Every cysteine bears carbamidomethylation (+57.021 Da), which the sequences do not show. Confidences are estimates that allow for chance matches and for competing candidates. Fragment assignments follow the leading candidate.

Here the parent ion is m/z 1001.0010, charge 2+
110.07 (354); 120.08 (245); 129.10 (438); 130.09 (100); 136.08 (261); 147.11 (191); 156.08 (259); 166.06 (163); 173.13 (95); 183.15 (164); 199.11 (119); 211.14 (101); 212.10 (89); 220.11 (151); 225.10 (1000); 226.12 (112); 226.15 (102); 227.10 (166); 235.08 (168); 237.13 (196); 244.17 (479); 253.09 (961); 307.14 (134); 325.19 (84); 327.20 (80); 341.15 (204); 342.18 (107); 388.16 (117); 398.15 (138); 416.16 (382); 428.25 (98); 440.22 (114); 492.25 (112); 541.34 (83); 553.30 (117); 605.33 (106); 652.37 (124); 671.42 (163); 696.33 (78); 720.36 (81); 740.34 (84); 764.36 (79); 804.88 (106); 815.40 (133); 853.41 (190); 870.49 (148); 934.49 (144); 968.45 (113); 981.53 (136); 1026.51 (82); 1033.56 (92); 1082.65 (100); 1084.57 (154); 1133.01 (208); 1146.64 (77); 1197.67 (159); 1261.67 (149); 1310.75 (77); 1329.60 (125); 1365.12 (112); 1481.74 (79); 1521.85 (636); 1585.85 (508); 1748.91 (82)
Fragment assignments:
225.10,a2
253.09,b2
1521.85,y14-CH4SO
1585.85,y14
244.17,y2
129.10,y1-H2O
416.16,b3
110.07,immonium H
136.08,immonium Y
147.11,y1
235.08,b2-H2O
1197.67,y11-CH4SO
1261.67,y11
870.49,y8-CH4SO
934.49,y8
398.15,b3-H2O
652.37,internal PNIDIV
388.16,a3
553.30,internal PNIDI
440.22,internal PNID
968.45,b8
492.25,y4
605.33,y5
226.15,y2-H2O
1082.65,y10-CH4SO
130.09,y1-NH3
428.25,y4-CH4SO
1033.56,y9
212.10,internal PN
740.34,b6
325.19,internal PNI
541.34,y5-CH4SO
1748.91,y15
720.36,y6
327.20,y3-CH4SO
1310.75,y12-CH4SO
1146.64,y10
Hits:
- N[Deamidated]HYPNIDIVTLDITM[Oxidation]PK: 99%
Calculated monoisotopic mass: 1999.9925 Da; Share of listed intensity explained: 68%; Neutral mass: 1999.987 Da; Stretches of unproven order: N1-H2, P4-I6, T10-L11, T14-M15

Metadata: Origin (species): Borreliella burgdorferi. Proteome resource for common Borrelia burgdorferi isolates, built from total proteome, secretome and membrane proteome datasets of laboratory and infective isolates grown under different conditions. These runs cover B31 in stationary phase, surface-biotinylated membrane proteome of B31-5A4, and a high pH fractionated total proteome of B31-5A4. The sample: run type: fraction series; strain: B31-5A4; extract: total proteome, high pH reversed-phase fractionation; fraction: fraction 5.